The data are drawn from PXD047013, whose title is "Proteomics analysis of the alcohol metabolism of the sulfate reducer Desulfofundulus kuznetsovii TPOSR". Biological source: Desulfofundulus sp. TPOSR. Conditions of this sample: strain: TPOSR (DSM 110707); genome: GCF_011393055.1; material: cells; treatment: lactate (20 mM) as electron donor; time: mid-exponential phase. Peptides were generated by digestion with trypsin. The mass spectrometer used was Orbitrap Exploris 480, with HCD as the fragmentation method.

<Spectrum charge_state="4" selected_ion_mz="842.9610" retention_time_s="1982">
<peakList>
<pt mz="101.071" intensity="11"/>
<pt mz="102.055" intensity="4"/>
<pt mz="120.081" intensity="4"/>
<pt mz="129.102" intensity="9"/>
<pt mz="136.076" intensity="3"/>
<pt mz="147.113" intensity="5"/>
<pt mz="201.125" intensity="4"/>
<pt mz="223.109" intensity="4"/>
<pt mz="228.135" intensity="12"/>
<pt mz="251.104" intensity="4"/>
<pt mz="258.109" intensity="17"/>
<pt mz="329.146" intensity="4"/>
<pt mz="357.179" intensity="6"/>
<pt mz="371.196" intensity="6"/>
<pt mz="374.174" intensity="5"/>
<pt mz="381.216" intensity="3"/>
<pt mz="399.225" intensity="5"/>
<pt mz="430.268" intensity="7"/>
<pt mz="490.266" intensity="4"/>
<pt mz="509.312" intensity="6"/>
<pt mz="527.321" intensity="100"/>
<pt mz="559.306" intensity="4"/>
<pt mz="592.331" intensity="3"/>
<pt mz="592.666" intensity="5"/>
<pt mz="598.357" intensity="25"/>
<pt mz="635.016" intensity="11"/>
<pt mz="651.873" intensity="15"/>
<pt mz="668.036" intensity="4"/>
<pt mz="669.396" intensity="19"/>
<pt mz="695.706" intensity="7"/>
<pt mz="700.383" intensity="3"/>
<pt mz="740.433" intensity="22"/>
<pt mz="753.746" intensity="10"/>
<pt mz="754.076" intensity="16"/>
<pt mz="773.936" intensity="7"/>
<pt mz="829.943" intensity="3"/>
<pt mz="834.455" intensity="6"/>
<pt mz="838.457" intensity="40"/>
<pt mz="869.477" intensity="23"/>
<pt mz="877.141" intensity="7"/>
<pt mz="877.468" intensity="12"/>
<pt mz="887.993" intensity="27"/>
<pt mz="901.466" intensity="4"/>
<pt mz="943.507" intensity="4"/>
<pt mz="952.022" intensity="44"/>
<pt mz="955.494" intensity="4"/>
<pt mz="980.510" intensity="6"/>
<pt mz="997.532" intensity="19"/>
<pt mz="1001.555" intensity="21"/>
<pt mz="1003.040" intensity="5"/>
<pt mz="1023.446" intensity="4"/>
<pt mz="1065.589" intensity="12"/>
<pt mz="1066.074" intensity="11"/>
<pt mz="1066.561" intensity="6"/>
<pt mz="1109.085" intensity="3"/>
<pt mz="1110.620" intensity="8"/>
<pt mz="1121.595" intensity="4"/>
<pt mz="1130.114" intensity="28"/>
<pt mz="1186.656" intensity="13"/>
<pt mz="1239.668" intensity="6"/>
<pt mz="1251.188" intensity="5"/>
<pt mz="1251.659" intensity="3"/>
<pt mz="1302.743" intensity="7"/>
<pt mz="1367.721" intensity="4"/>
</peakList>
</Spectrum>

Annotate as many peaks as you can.
| m/z | ion |
|---|---|
| 101.071 | immonium Q |
| 102.055 | immonium E |
| 120.081 | immonium F |
| 129.102 | y1-H2O |
| 147.113 | y1 |
| 228.135 | internal VQ |
| 258.109 | internal QE |
| 329.146 | internal QEA |
| 357.179 | internal EVQ |
| 371.196 | internal QEI |
| 374.174 | internal EPF |
| 381.216 | internal PPSV |
| 430.268 | y4 |
| 490.266 | y10-H2O 2+ |
| 509.312 | y5-H2O |
| 527.321 | y5 |
| 559.306 | b14 3+ |
| 592.331 | b15 3+ |
| 592.666 | b15 3+ 13C |
| 598.357 | y6 |
| 635.016 | b16 3+ |
| 651.873 | b11 2+ |
| 668.036 | b17 3+ |
| 669.396 | y7 |
| 740.433 | y8 |
| 753.746 | b19 3+ |
| 754.076 | b19 3+ 13C |
| 773.936 | b13 2+ |
| 829.943 | b14-NH3 2+ |
| 838.457 | b14 2+ |
| 869.477 | y9 |
| 877.141 | b22 3+ |
| 877.468 | b22 3+ 13C |
| 887.993 | b15 2+ |
| 943.507 | b16-NH3 2+ |
| 952.022 | b16 2+ |
| 997.532 | y10 |
| 1001.555 | b17 2+ |
| 1065.589 | b18 2+ |
| 1110.620 | y11 |
| 1121.595 | b19-NH3 2+ |
| 1130.114 | b19 2+ |
| 1186.656 | b20 2+ |
| 1239.668 | y12 |
| 1302.743 | b11 |
| 1367.721 | y13 |

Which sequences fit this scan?
MRKFKVLVNGEPFEVQVQEIQEAAAPPSVK (confidence 0.99)

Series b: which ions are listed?
b11, b13, b14, b15, b16, b17, b18, b19, b20 and b22.

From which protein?
Glutaconyl-CoA decarboxylase (SAMN02745219_00415, A0A1M6BJZ0, Desulfofundulus thermosubterraneus), residues 1 to 30.

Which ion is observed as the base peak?
m/z 527.321 is identified as y5, representing the last 5 residues (PPSVK), charge 1+.

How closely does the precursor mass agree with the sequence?
The error is +5.5 ppm, given a calculated m/z of 842.9563.